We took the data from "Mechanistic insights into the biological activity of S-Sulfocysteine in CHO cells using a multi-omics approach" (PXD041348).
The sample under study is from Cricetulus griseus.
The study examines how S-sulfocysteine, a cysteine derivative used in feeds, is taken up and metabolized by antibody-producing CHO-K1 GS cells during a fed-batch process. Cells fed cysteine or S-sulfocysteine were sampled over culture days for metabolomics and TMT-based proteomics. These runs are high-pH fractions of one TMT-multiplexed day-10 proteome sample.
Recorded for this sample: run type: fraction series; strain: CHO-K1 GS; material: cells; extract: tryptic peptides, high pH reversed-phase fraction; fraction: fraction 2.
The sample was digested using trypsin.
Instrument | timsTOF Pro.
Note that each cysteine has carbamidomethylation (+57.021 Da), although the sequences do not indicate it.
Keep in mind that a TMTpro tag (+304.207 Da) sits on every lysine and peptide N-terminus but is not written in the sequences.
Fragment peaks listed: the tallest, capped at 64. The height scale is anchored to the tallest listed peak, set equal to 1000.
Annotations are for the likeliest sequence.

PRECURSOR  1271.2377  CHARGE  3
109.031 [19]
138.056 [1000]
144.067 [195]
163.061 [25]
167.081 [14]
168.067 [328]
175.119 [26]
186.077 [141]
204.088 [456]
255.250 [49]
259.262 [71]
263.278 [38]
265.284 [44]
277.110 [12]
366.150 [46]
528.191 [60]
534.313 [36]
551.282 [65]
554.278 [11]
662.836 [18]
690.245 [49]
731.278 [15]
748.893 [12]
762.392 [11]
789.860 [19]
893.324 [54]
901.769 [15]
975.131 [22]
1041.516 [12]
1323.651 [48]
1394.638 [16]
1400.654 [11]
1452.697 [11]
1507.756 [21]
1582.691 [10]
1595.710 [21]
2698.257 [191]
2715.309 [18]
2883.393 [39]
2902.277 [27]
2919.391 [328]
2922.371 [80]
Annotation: no assignments
Peptide call: not identified